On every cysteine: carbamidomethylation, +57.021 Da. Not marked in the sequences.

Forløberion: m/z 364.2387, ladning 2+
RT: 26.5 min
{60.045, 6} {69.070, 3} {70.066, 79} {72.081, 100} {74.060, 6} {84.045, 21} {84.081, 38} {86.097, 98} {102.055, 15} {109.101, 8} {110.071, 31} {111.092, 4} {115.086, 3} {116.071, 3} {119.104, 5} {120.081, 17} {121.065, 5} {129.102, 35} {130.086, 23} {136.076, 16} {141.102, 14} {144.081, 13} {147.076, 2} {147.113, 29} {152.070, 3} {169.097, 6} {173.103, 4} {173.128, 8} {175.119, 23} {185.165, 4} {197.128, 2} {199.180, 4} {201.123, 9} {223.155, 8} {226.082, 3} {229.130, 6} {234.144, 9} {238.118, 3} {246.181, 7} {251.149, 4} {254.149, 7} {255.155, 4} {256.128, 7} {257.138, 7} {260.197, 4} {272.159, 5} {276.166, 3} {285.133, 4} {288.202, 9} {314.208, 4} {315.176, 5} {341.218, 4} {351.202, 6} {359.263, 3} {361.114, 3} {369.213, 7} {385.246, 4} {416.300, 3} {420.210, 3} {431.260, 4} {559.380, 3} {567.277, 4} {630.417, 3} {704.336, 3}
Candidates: {"PASILVK": 0.80}
Fragment assignments:
- y1, 147.113
- y2, 246.181
- y3, 359.263
- y5, 559.380
- y6, 630.417
- b2, 169.097
- b3, 256.128
- b4, 369.213
- y1-18, 129.102
- y1-17, 130.086
- b3-18, 238.118
- b4-18, 351.202
- a2, 141.102
- a4, 341.218
- int(SI-28), 173.128
- int(SI), 201.123
- int(ASI-18), 254.149
- int(ASI), 272.159
- int(SIL), 314.208
- int(ASIL), 385.246
- imm(S), 60.045
- imm(P), 70.066
- imm(V), 72.081
- imm(K-17), 84.081
- imm(L/I), 86.097

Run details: Sample origin: Schistosoma mansoni. For digestion, trypsin was used.